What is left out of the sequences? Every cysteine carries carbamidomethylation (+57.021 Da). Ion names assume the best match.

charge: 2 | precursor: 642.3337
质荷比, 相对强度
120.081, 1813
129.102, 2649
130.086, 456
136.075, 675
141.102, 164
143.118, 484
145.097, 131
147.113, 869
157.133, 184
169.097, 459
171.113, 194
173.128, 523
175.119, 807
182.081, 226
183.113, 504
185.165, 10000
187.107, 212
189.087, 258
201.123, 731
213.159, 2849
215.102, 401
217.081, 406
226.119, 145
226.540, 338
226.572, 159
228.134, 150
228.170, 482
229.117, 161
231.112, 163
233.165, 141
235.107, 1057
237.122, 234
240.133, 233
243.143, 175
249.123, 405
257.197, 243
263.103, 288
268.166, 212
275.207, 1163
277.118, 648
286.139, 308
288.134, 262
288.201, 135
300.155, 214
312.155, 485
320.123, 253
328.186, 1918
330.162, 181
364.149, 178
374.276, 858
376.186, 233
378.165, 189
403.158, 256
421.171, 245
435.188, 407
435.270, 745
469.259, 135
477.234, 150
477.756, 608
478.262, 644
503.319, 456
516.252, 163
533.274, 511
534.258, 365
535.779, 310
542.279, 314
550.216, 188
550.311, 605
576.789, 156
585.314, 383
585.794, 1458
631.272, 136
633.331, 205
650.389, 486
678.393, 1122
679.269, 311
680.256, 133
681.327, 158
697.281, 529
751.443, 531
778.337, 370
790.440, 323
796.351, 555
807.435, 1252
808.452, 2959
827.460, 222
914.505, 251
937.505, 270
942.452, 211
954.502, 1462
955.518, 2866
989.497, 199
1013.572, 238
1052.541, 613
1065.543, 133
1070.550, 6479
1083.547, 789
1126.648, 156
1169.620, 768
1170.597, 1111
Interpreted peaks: 175.119 is y1 +R, 288.201 is y2 +I, 435.270 is y3 +F, 678.393 is y5 +KD, 807.435 is y6 +E, 954.502 is y7 +F, 477.756 is y7++, 1083.547 is y8 +E, 542.279 is y8++, 585.794 is y9++ +S, 201.123 is b2 +LS, 330.162 is b3 +E, 477.234 is b4 +F, 533.274 is y4-NH3, 1065.543 is y8-H2O, 576.789 is y9-H2O++, 183.113 is b2-H2O, 312.155 is b3-H2O, 173.128 is a2, 633.331 is prec-H2O++, 364.149 is internal SEF, 376.186 is internal DFI, 534.258 is internal EFEK, 120.081 is F immonium, 478.262 is y7++ isotope
Candidates, best first:
1. LSEFEKDFIR 0.99
Explained intensity: 22%
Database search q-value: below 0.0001
Protein: Uncharacterized protein (Ferpe_0003, H9U9H3)
Location: 477-486
Taxon: Fervidobacterium pennivorans
Measured neutral mass: 1282.653 Da
Peptide ends: one end was not made by the enzyme
Order taken from the database: K6-D7

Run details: The sample derives from Fervidobacterium pennivorans DSM 9078. Sample details: strain: DSM 9078; genome: CP003260. Peptides were generated by digestion with trypsin. Source instrument: Orbitrap Exploris 480.